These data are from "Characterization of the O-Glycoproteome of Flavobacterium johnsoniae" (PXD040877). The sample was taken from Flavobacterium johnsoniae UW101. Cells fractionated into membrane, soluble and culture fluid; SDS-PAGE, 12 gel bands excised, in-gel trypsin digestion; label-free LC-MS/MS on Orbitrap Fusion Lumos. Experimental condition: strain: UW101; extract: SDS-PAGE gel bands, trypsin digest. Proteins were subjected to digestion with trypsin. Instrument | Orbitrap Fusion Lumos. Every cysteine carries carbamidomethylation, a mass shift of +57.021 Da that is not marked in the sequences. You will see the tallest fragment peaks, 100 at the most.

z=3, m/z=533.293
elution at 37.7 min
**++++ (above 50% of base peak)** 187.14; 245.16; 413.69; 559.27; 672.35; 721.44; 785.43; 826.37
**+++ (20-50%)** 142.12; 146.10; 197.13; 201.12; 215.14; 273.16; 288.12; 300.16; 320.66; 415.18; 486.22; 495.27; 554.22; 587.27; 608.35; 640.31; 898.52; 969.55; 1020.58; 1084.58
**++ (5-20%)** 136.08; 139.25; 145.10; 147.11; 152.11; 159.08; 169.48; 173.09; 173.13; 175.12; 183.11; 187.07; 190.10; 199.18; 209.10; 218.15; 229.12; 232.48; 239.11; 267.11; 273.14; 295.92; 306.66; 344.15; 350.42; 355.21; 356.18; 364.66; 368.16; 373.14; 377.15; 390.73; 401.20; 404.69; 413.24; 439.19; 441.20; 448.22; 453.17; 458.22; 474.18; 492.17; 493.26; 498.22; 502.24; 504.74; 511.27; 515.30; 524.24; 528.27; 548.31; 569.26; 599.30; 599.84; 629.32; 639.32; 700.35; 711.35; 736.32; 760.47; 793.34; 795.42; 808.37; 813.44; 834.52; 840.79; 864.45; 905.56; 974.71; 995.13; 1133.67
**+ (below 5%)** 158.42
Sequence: ITADIDAIILGM[Oxidation]HAK [0.99]
Formula: C70H120N18O22S
Calculated mass: 1596.8545 Da
Intensity explained: 47%
Bonds covered: 12 of 14
Taxon: Flavobacterium johnsoniae
What each peak is: 785.43 is y7; 672.35 is y6; 559.27 is y5; 187.14 is a2; 721.44 is y7-64; 1084.58 is y10; 608.35 is y6-64; 898.52 is y8; 288.12 is internal-TAD; 300.16 is internal-ADI; 495.27 is y5-64; 215.14 is b2; 201.12 is y2-17; 1020.58 is y10-64; 415.18 is internal-ADID; 969.55 is y9; 197.13 is b2-18; 700.35 is b7; 413.24 is internal-IDAI; 834.52 is y8-64; 401.20 is b4; 355.21 is y3; 795.42 is b8-18; 905.56 is y9-64; 813.44 is b8; 1133.67 is y11-64; 344.15 is internal-DID; 629.32 is b6; 218.15 is y2; 147.11 is y1; 502.24 is y4